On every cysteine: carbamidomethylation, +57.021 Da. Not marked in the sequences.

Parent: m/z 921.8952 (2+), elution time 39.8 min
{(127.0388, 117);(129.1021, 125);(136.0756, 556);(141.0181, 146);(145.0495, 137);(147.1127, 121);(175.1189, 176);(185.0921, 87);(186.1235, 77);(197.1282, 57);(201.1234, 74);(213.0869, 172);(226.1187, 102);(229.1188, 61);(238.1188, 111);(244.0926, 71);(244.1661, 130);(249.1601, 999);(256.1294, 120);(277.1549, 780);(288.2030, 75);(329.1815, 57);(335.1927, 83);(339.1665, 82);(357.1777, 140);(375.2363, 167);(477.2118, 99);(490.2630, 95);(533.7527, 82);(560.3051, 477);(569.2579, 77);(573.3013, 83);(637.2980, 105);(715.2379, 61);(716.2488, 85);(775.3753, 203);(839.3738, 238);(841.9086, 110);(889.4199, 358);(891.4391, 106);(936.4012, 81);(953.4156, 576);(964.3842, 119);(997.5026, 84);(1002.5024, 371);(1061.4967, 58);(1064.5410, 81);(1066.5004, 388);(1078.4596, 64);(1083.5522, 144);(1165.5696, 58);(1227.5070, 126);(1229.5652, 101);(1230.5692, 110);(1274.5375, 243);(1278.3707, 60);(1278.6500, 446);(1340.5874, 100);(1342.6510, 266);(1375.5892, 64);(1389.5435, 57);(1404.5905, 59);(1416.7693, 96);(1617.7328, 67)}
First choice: PDPSATPEDEEDPQSTK [probable, 85%]
Formula: C75H115N19O35; Precursor error: -2.4 ppm; Share of listed intensity explained: 13%; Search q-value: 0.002; Peptide ends: one end was not made by the enzyme; Order not shown by the fragments: P1-D2, P3-A5, P7-D12, P13-Q14, S15-T16
Matched peaks:
560.3051,y5
1274.5375,y11
213.0869,b2
129.1021,y1-H2O
147.1127,y1
185.0921,a2
335.1927,y3
569.2579,b6
1375.5892,y12

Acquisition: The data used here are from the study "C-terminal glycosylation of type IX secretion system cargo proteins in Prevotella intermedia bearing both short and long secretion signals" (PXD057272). Taxon: Prevotella intermedia ATCC 25611 = DSM 20706. Recorded for this sample: strain: ATCC 25611; medium: brain-heart infusion and tryptic soy broth with hemin, vitamin K and cysteine; time: 24 h growth. Digest: trypsin. The mass spectrometer was Orbitrap Fusion Lumos.